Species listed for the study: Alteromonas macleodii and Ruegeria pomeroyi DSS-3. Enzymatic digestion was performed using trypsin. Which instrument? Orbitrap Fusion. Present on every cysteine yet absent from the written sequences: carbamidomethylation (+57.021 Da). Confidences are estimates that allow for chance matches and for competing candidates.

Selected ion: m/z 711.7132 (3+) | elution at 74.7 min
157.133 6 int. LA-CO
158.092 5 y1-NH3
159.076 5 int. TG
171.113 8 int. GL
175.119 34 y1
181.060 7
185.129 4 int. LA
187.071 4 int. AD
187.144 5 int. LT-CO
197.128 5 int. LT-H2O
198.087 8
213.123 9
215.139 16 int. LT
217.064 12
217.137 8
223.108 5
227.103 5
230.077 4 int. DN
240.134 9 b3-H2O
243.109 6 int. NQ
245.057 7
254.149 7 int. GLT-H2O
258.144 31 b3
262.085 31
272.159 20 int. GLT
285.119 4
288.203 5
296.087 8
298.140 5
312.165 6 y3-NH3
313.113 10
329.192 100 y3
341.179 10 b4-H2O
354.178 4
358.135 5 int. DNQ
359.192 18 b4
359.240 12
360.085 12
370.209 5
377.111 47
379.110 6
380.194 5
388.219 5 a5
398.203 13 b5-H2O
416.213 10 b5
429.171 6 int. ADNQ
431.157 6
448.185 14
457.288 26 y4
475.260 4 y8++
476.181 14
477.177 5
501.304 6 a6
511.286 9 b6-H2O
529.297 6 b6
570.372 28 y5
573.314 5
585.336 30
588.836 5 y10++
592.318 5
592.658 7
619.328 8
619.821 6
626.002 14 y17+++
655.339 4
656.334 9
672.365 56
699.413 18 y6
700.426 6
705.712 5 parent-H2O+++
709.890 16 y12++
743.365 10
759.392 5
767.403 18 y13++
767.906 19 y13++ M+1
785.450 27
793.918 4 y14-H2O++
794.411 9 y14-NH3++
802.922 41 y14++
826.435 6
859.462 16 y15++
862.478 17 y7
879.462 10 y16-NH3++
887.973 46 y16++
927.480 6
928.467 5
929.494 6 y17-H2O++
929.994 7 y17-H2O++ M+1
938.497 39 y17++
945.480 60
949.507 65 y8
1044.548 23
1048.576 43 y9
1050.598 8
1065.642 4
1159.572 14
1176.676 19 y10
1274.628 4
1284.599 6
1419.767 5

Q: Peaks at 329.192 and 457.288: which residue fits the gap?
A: The observed gap, 128.096, agrees with the residue mass of lysine (K), 128.095.

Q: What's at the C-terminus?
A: Arginine, written R.

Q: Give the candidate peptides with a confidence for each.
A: SGLTGLADNQKVSYELKPGR
Est. probability: 0.99
Probable second peptide in the scan: M(+15.99)NDVCISPEALR/2 at m/z 710.83, with b2 262.085, y2 288.203, y3 359.240, b3 377.111, b4 476.181, y5 585.336, y6 672.365, y7 785.450, y8 945.480, y9 1044.548, y10 1159.572